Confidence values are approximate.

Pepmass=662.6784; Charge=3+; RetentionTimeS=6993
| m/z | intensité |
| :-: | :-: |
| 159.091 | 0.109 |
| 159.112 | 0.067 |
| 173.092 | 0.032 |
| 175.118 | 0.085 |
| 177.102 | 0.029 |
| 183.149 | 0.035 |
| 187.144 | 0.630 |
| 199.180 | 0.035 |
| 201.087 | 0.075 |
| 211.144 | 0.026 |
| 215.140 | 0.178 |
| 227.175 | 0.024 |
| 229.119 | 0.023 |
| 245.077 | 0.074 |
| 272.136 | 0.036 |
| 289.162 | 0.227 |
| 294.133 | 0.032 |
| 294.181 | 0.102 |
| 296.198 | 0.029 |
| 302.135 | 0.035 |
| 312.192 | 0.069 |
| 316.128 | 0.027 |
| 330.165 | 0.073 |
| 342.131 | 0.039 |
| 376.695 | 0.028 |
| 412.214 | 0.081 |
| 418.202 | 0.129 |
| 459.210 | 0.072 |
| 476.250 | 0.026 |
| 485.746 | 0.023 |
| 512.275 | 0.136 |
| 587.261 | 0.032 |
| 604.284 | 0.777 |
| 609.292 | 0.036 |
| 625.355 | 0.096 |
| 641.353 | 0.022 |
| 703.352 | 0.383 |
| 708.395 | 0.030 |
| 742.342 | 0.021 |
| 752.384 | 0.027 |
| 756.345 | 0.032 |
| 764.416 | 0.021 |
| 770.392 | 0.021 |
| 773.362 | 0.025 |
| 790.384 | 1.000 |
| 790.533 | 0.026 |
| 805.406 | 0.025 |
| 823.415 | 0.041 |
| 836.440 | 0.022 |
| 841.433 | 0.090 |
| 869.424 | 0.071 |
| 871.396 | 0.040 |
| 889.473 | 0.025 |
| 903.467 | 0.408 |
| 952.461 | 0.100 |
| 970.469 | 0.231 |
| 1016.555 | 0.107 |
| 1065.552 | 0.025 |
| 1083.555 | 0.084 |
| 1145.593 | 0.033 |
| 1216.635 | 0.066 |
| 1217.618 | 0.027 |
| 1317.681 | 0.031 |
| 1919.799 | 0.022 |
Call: TIDEPLTAEIISVWENR - confident
Molecular formula: C88H140N22O30
Calculated mass: 1985.0106 Da
Bonds covered: 14 of 16
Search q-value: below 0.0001
Protein: Uncharacterized protein YdbC (ydbC, P96598)
Position in protein: 44-60
Precursor neutral mass: 1985.013 Da
Fragment annotation:
  175.118 y1
  289.162 y2
  418.202 y3
  604.284 y4
  703.352 y5
  790.384 y6
  903.467 y7
  1016.555 y8
  1145.593 y9
  1216.635 y10
  1317.681 y11
  764.416 y13++
  215.140 b2
  330.165 b3
  459.210 b4
  770.392 b7
  841.433 b8
  970.469 b9
  1083.555 b10
  272.136 y2-NH3
  587.261 y4-NH3
  294.133 y4-NH3++
  773.362 y6-NH3
  752.384 b7-H2O
  823.415 b8-H2O
  952.461 b9-H2O
  1065.552 b10-H2O
  187.144 a2
  173.092 int TA
  183.149 int PL-CO
  199.180 int II-CO
  201.087 int AE
  211.144 int PL
  227.175 int II
  229.119 int ID
  245.077 int DE
  294.181 int PLT-H2O
  302.135 int TAE
  312.192 int PLT
  316.128 int WE
  342.131 int DEP
  512.275 int PLTAE
  625.355 int PLTAEI
  159.091 W immonium

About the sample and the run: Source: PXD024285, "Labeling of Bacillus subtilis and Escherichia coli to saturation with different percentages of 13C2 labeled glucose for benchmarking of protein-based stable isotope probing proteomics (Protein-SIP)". Organisms in this study: Escherichia coli and Bacillus subtilis subsp. subtilis 6051-HGW. The sample: strain: ATCC 6051; material: cells; medium: Bacillus minimal medium with glucose; treatment: glucose-2-13C labeling; dose: 0% 13C2 glucose (natural abundance). The digestion used trypsin. Spectra were recorded on Q Exactive Plus using HCD fragmentation.